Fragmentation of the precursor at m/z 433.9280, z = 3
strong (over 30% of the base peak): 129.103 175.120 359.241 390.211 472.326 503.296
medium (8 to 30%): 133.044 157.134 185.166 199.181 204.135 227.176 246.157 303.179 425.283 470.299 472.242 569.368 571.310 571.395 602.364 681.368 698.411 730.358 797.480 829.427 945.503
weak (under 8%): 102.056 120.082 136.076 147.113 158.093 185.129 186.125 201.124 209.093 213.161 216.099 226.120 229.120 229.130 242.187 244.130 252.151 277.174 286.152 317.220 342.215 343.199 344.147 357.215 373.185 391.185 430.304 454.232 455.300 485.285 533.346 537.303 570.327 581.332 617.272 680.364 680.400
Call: LLKDVEVLSQR (prob. 99%)
Mods: none; Molecular formula: C57H102N16O18; Calculated mass: 1298.7558 Da; Precursor error: +4.9 ppm; Matched intensity: 54%; Backbone bonds with an ion: 9 of 10
Peak assignments: 175.120 (y1) | 303.179 (y2) | 390.211 (y3) | 503.296 (y4) | 252.151 (y4(2+)) | 602.364 (y5) | 945.503 (y8) | 537.303 (y9(2+)) | 227.176 (b2) | 470.299 (b4) | 569.368 (b5) | 698.411 (b6) | 797.480 (b7) | 158.093 (y1-NH3) | 286.152 (y2-NH3) | 373.185 (y3-NH3) | 485.285 (y4-H2O) | 680.400 (b6-H2O) | 199.181 (a2) | 185.166 (internal VL-CO) | 201.124 (internal LS) | 213.161 (internal VL) | 216.099 (internal SQ) | 229.120 (internal VE) | 242.187 (internal LK) | 244.130 (internal KD) | 343.199 (internal KDV) | 344.147 (internal DVE) | 357.215 (internal LKD) | 472.242 (internal KDVE) | 102.056 (immonium E)

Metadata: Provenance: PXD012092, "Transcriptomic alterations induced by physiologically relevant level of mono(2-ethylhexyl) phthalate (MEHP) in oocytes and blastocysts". The sample originates from Bos taurus. The sample: material: in vitro matured oocytes (pool of 200). Digestion protease: trypsin. Data acquired on Q Exactive.